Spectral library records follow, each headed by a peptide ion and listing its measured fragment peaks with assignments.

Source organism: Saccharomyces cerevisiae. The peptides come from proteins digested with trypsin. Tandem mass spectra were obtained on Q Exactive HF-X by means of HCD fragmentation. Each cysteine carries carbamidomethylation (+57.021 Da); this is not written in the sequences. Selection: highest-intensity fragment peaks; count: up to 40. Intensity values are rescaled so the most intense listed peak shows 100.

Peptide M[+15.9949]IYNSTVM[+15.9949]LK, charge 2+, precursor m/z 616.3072
86.0969 , 17 (L/I immonium)
112.0869 , 11
120.0807 , 6
129.1024 , 11 (y1-H2O)
129.1130 , 7
136.0755 , 15 (Y immonium)
147.1128 , 12 (y1)
158.0921 , 14
169.1337 , 27
175.1192 , 77
233.1319 , 100 (a2)
240.1345 , 11
258.1448 , 11
261.1267 , 21 (b2)
272.1355 , 46
289.1614 , 6
301.1873 , 6
326.1486 , 11
329.1821 , 15
343.1724 , 23
360.1980 , 6 (int VM[+15.9949]L)
397.1825 , 8
407.2335 , 12 (y3)
414.2096 , 16
424.1907 , 8 (b3)
431.2355 , 7
443.2253 , 8
484.2096 , 7
501.2399 , 7
575.3155 , 9
582.2968 , 7
583.2844 , 15
587.3243 , 9
599.3273 , 64
600.3100 , 80
694.3903 , 9
744.4191 , 8
808.4229 , 14 (y7)
907.4844 , 20 (y8-CH4SO)
971.4836 , 22 (y8)
Certainty: 99%

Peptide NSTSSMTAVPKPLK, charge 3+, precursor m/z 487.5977
104.0531 , 13 (M immonium)
115.0508 , 9
120.0807 , 21
129.0658 , 12
129.1025 , 29 (y1-H2O)
130.0857 , 9 (y1-NH3)
136.0757 , 17
143.0816 , 9
147.1128 , 35 (y1)
150.9879 , 12
157.0610 , 22
171.0762 , 14 (int ST-H2O)
174.0874 , 40 (a2)
175.1193 , 15
189.0864 , 10 (int ST)
201.1235 , 7
202.0829 , 19 (b2)
205.0981 , 11
215.1389 , 11
215.3786 , 12
215.4041 , 19
226.1555 , 27 (int PK)
258.1091 , 13
271.1743 , 7
291.7029 , 17 (y5(2+))
320.1287 , 7 (int SMT)
327.2538 , 16
331.0149 , 9
357.2495 , 67 (y3)
389.1486 , 7
430.2297 , 13
503.2965 , 8
536.3202 , 7 (y10(2+))
579.8287 , 13 (y11(2+))
582.3979 , 100 (y5)
583.7485 , 9
681.4634 , 16 (y6)
752.5004 , 19 (y7)
853.5502 , 35 (y8)
860.4235 , 13
Certainty: 99%

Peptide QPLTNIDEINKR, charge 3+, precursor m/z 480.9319
102.0550 , 17 (E immonium)
110.0710 , 11
129.1020 , 21
136.0754 , 11
175.1194 , 48 (y1)
181.0970 , 56
187.1436 , 18 (int LT-CO)
200.1393 , 24 (int NI-CO)
208.1069 , 19 (b2-H2O)
209.0925 , 62 (b2-NH3)
215.0219 , 43
215.1385 , 13 (int LT)
216.0977 , 31 (int TN)
228.1333 , 10 (int NI)
294.1793 , 13
300.1530 , 11
303.2136 , 14 (y2)
321.1895 , 38 (b3-H2O)
329.1805 , 13 (int LTN)
330.1956 , 11 (y5(2+))
387.7079 , 25 (y6(2+))
417.2573 , 50 (y3)
444.2500 , 20 (y7(2+))
463.2037 , 10
474.9270 , 36 (p-H2O(3+))
501.2737 , 32 (y8(2+))
530.3403 , 38 (y4)
536.2826 , 70 (b5-H2O)
551.7950 , 56 (y9(2+))
599.8284 , 15 (y10-NH3(2+))
608.3373 , 13 (y10(2+))
608.8367 , 15 (y10(2+) M+1)
641.3768 , 11 (y5-H2O)
649.3649 , 14 (b6-H2O)
659.3845 , 50 (y5)
764.3853 , 22 (b7-H2O)
774.4094 , 100 (y6)
887.4877 , 23 (y7)
893.4370 , 13 (b8-H2O)
1001.5291 , 15 (y8)
Certainty: 99%